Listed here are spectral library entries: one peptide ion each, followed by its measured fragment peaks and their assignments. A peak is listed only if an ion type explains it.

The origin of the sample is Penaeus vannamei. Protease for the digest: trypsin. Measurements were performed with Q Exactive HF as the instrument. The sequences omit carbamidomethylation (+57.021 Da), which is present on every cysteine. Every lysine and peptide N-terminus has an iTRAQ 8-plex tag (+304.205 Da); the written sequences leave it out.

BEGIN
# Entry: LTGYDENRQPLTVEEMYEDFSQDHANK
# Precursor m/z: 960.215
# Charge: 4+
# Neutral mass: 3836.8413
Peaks
mz 104.05 intens 16.42 (M immonium)
mz 110.07 intens 90.25 (H immonium)
mz 136.08 intens 96.51 (Y immonium)
mz 387.23 intens 41.48 (y4++)
mz 418.29 intens 83.87 (b1+)
mz 451.31 intens 100.00 (y1+)
mz 552.29 intens 22.01 (y7++)
mz 565.36 intens 68.00 (y2+)
mz 625.82 intens 41.54 (y8++)
mz 636.40 intens 61.50 (y3+)
mz 683.34 intens 15.50 (y9++)
mz 691.35 intens 18.00 (b9++)
mz 846.94 intens 17.38 (b12++)
mz 854.46 intens 27.36 (b5+)
mz 888.48 intens 23.36 (y5+)
mz 955.72 intens 21.18 (parent-H2O++++)
mz 955.96 intens 54.60 (parent-NH3++++)
mz 956.21 intens 53.49 (parent-NH3++++ isotope)
mz 1025.52 intens 41.85 (b15++)
mz 1091.04 intens 22.27 (b16++)
mz 1294.61 intens 26.43 (b19++)
END
Estimated probability: 99%

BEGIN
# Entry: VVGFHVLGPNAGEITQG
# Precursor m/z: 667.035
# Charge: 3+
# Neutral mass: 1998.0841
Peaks
mz 101.07 intens 4.96 (Q immonium)
mz 102.06 intens 9.37 (E immonium)
mz 110.07 intens 34.26 (H immonium)
mz 186.09 intens 22.34 (y2-H2O+)
mz 187.07 intens 27.62 (y2-NH3+)
mz 197.13 intens 7.12 (internal-IT-H2O)
mz 204.10 intens 14.46 (y2+)
mz 212.10 intens 9.65 (internal-PN)
mz 215.14 intens 6.03 (internal-IT)
mz 230.11 intens 23.87 (internal-TQ)
mz 288.12 intens 8.89 (y3-NH3+)
mz 305.15 intens 9.25 (y3+)
mz 340.16 intens 5.69 (internal-GPNA)
mz 376.28 intens 13.04 (a1+)
mz 404.28 intens 100.00 (b1+)
mz 422.75 intens 30.80 (b5++)
mz 472.29 intens 14.78 (b6++)
mz 503.35 intens 7.57 (b2+)
mz 528.83 intens 9.69 (b7++)
mz 557.34 intens 13.40 (b8++)
mz 560.37 intens 5.05 (b3+)
mz 662.88 intens 21.47 (b10++)
mz 663.39 intens 21.49 (b10++ isotope)
mz 698.40 intens 14.91 (b11++)
mz 707.44 intens 15.25 (b4+)
mz 726.92 intens 20.61 (b12++)
mz 791.43 intens 18.54 (b13++)
mz 791.94 intens 19.73 (b13++ isotope)
mz 844.50 intens 15.51 (b5+)
mz 943.56 intens 13.55 (b6+)
mz 1056.64 intens 15.84 (b7+)
mz 1113.66 intens 6.42 (b8+)
END
Estimated probability: 99%

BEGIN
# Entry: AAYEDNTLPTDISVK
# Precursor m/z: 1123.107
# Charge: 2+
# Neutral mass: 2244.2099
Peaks
mz 136.08 intens 7.31 (Y immonium)
mz 314.13 intens 17.55 (internal-PTD)
mz 348.25 intens 8.21 (a1+)
mz 376.24 intens 90.27 (b1+)
mz 419.29 intens 10.93 (a2+)
mz 447.28 intens 52.55 (b2+)
mz 451.31 intens 100.00 (y1+)
mz 550.38 intens 17.34 (y2+)
mz 582.35 intens 12.18 (a3+)
mz 610.34 intens 26.87 (b3+)
mz 637.41 intens 32.97 (y3+)
mz 739.39 intens 23.88 (b4+)
mz 750.50 intens 30.34 (y4+)
mz 854.41 intens 41.77 (b5+)
mz 865.53 intens 6.85 (y5+)
mz 968.45 intens 22.12 (b6+)
mz 1041.50 intens 7.83 (a7+)
mz 1051.50 intens 16.46 (b7-H2O+)
mz 1063.62 intens 57.89 (y7+)
mz 1069.50 intens 33.83 (b7+)
mz 1114.10 intens 7.31 (parent-H2O++)
mz 1114.59 intens 8.42 (parent-NH3++)
mz 1154.59 intens 10.14 (a8+)
mz 1164.58 intens 17.99 (b8-H2O+)
mz 1176.72 intens 6.85 (y8+)
mz 1182.59 intens 45.35 (b8+)
mz 1391.79 intens 9.23 (y10+)
mz 1495.71 intens 13.64 (b11+)
END
Estimated probability: 99%

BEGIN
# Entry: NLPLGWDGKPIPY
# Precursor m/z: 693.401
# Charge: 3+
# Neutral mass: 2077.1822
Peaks
mz 136.08 intens 10.27 (Y immonium)
mz 159.09 intens 18.23 (W immonium)
mz 279.13 intens 100.00 (y2+)
mz 419.25 intens 26.68 (b1+)
mz 504.34 intens 11.08 (a2+)
mz 532.34 intens 37.57 (b2+)
mz 742.47 intens 6.47 (b4+)
mz 795.46 intens 17.70 (b9++)
mz 799.49 intens 9.30 (b5+)
mz 1100.61 intens 4.34 (b7+)
END
Estimated probability: 99%

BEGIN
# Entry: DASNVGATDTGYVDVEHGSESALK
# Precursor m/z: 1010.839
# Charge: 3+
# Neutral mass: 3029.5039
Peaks
mz 110.07 intens 62.87 (H immonium)
mz 136.08 intens 38.48 (Y immonium)
mz 451.31 intens 100.00 (y1+)
mz 491.27 intens 18.31 (b2+)
mz 564.40 intens 17.75 (y2+)
mz 566.82 intens 44.39 (y8++)
mz 578.31 intens 14.16 (b3+)
mz 674.33 intens 12.94 (b4-H2O+)
mz 692.35 intens 58.95 (b4+)
mz 722.47 intens 23.62 (y4+)
mz 738.39 intens 15.11 (y11++)
mz 763.42 intens 16.17 (a5+)
mz 791.41 intens 56.96 (b5+)
mz 848.43 intens 12.46 (b6+)
mz 851.51 intens 11.52 (y5+)
mz 919.47 intens 32.02 (b7+)
mz 938.55 intens 13.08 (y6+)
mz 948.49 intens 14.74 (y15++)
mz 992.53 intens 12.73 (a8+)
mz 995.56 intens 53.31 (y7+)
mz 1005.17 intens 13.78 (parent-NH3+++)
mz 1020.54 intens 15.68 (b8+)
mz 1132.62 intens 28.08 (y8+)
mz 1135.55 intens 29.36 (b9+)
mz 1261.66 intens 11.55 (y9+)
mz 1293.61 intens 15.68 (b11+)
mz 1456.68 intens 16.59 (b12+)
mz 1475.77 intens 11.73 (y11+)
mz 1670.79 intens 14.78 (b14+)
END
Estimated probability: 99%

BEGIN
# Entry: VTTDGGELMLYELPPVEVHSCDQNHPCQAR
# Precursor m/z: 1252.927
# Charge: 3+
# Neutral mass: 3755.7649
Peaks
mz 104.05 intens 25.33 (M immonium)
mz 110.07 intens 20.10 (H immonium)
mz 136.08 intens 40.54 (Y immonium)
mz 175.12 intens 29.25 (y1+)
mz 249.16 intens 11.48 (internal-LY-CO)
mz 277.15 intens 9.49 (internal-LY)
mz 293.11 intens 23.67 (internal-YE)
mz 294.18 intens 13.41 (internal-PPV)
mz 376.28 intens 10.20 (a1+)
mz 404.27 intens 87.49 (b1+)
mz 406.20 intens 11.16 (internal-LYE)
mz 423.22 intens 36.10 (internal-PPVE)
mz 505.32 intens 12.78 (b2+)
mz 522.29 intens 22.17 (internal-PPVEV)
mz 631.30 intens 89.64 (y5+)
mz 659.35 intens 10.94 (internal-PPVEVH)
mz 721.40 intens 42.47 (b4+)
mz 755.31 intens 14.31 (y12++)
mz 755.81 intens 14.51 (y12++ isotope)
mz 768.36 intens 22.14 (y6+)
mz 882.40 intens 9.47 (y7+)
mz 964.48 intens 65.23 (b7+)
mz 1007.44 intens 23.20 (y17-NH3++)
mz 1010.46 intens 31.85 (y8+)
mz 1015.95 intens 100.00 (y17++)
mz 1077.57 intens 74.35 (b8+)
mz 1208.61 intens 58.04 (b9+)
mz 1285.51 intens 10.79 (y10+)
mz 1321.70 intens 29.45 (b10+)
mz 1372.55 intens 25.16 (y11+)
mz 1484.75 intens 9.22 (b11+)
mz 1509.62 intens 20.72 (y12+)
mz 1613.80 intens 22.49 (b12+)
mz 1726.88 intens 16.93 (b13+)
mz 1933.83 intens 10.78 (y16+)
mz 2030.91 intens 24.50 (y17+)
END
Estimated probability: 99%